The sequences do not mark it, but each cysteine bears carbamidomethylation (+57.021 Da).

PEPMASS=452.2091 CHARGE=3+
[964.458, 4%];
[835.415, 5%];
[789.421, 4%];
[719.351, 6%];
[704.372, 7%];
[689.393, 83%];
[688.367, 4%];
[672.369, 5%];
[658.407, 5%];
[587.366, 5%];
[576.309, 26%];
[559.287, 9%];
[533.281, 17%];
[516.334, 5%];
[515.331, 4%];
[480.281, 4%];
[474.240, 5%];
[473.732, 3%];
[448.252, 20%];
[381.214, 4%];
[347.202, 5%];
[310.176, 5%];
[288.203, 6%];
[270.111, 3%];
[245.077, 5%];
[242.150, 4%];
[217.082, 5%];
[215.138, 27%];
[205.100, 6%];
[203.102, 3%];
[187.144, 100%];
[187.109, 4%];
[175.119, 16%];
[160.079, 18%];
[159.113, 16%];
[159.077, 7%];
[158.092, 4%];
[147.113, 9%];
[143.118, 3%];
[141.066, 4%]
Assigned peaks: {"y1 +K": 147.113, "y2 +Y": 310.176, "y3 +A": 381.214, "y4 +V": 480.281, "y6 +SH": 704.372, "y7 +M": 835.415, "y8 +E": 964.458, "y8-H2O^2": 473.732, "a2": 205.100}
Rank 1: MTGTEMSHVAYK [0.90]
Formula: C57H91N15O19S2
Calculated mass: 1353.6057 Da
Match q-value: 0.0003
Protein match: Extra-cytoplasmic solute receptor protein (bug, Q1LBP3)
Taxon: Cupriavidus metallidurans
Neutral mass: 1353.605 Da
Probable co-eluting peptide: TILQTATR, 2+, precursor 452.27. Ions: y1 175.119, b2 215.138, y3 347.202, y4 448.252, y5 576.309, y6 689.393

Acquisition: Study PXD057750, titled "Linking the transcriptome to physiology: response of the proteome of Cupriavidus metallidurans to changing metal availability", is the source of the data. Organism of origin: Cupriavidus metallidurans CH34. Sample details: medium: Tris-buffered mineral salt medium with sodium gluconate. Proteins were cut into peptides with trypsin. Acquisition details: instrument Orbitrap Exploris 480, fragmentation HCD.